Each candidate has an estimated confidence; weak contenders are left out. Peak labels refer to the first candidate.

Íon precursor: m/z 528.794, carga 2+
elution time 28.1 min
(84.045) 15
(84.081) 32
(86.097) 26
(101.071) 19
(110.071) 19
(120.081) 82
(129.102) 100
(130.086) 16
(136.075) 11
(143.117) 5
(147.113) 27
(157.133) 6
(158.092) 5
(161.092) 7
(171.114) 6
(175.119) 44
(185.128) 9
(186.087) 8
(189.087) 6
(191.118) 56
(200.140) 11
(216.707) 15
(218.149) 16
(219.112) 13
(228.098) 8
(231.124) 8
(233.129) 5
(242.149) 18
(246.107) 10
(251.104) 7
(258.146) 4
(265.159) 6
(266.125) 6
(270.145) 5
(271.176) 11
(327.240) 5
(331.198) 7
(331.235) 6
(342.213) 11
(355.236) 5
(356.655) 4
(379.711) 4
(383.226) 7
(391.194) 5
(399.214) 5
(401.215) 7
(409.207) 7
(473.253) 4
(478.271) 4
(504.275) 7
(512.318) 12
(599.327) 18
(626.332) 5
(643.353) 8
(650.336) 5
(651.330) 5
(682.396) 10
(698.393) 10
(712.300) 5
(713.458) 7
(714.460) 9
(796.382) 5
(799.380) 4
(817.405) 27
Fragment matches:
y1 175.12
y3 399.21
y5 599.33
y6 698.39
y9²⁺ 478.27
b2 189.09
b3 246.11
y1-NH3 158.09
b3-H2O 228.10
a2 161.09
imm(L/I) 86.10
imm(H) 110.07
Sequence: TSGLVSLHSR (99%)
Molecular formula: C44H77N15O15
Intensity explained: 19%
Bonds covered: 7 of 9
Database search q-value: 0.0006
Protein match: cGMP-dependent protein kinase 2 (Prkg2, Q61410)
Protein positions: 109-118
Taxon: Mus musculus
Order taken from the database: S6-L7, H8-S9

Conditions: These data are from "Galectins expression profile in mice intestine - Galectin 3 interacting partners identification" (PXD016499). The sample is from Mus musculus. Experimental condition: strain: C57BL/6; material: jejunum enterocytes. Digestion was done with trypsin. Peptides were fragmented with HCD.